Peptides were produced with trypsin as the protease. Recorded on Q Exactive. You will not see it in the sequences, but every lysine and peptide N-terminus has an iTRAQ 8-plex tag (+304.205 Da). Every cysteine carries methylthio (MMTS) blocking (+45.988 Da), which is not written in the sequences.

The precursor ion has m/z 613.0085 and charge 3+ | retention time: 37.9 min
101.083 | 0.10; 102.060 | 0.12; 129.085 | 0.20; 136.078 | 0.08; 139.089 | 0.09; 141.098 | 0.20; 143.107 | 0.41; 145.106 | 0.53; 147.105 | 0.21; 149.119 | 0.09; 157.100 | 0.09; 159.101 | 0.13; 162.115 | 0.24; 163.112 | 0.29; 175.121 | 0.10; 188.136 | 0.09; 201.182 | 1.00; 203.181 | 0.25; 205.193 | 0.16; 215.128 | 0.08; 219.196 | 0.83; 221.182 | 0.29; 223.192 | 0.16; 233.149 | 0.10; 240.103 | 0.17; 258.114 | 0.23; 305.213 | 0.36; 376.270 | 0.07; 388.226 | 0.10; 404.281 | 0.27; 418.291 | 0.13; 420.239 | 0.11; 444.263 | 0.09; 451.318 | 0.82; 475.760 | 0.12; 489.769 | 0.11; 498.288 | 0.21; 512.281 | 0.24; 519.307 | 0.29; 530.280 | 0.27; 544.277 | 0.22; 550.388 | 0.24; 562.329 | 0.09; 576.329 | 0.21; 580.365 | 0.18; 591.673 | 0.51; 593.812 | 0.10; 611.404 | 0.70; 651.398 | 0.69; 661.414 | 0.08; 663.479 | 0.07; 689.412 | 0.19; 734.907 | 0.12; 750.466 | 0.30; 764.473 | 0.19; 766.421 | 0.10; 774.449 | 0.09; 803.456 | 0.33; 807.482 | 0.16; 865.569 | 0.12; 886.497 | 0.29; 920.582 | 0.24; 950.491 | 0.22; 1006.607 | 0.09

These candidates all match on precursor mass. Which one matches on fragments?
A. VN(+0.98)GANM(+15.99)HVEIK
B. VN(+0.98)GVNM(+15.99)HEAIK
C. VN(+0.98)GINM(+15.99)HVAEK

The peptide is VN(+0.98)GINM(+15.99)HVAEK (C). b and y ions matched: 4 for A, 5 for B and 13 for C.

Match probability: 99%
What each peak is: cleaved tag 305.213, b1 404.281, y5 2+ 444.263, y1 451.318, b2 519.307, b7 2+ 544.277, b3 576.329, y2 580.365, prec-CH4SO 3+ 591.673, b8 2+ 593.812, y3 651.398, a4 661.414, b4 689.412, y4 750.466, b5 803.456, b6-CH4SO 886.497, b6 950.491